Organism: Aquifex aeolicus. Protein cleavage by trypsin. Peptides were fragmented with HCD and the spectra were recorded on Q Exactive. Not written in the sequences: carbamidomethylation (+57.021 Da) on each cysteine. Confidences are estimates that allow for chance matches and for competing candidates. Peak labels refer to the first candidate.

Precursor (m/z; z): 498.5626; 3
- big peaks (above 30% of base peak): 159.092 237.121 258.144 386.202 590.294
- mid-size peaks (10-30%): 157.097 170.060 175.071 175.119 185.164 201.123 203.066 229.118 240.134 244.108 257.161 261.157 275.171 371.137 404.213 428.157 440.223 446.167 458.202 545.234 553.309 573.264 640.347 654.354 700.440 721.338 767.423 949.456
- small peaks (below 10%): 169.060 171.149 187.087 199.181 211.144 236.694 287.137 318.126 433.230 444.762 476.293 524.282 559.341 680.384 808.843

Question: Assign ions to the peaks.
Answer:
Imm-W: 159.092
y4: 590.294
y3-H2O: 386.202
y2-NH3: 258.144
internal DL-CO: 201.123
y5: 721.338
a2: 175.071
y2: 275.171
b4: 446.167
b3-H2O: 371.137
y3: 404.213
y4-NH3: 573.264
internal DL: 229.118
internal WGVD: 458.202
b4-H2O: 428.157
internal WG: 244.108
b2: 203.066
b5: 545.234
y2-H2O: 257.161
internal GV: 157.097
internal MW: 318.126
y4-NH3 2+: 287.137

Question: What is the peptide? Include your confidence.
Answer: DSWGVDLMWEQK
Est. probability: 0.99
Not ruled out: n/a

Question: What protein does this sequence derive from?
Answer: Porin (aq_1862, O67714), residues 258 to 269.

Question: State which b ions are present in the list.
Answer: b2, b4 and b5.

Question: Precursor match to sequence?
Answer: The error is +0.2 ppm relative to the theoretical m/z of 498.5625.

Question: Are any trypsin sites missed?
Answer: No site was missed.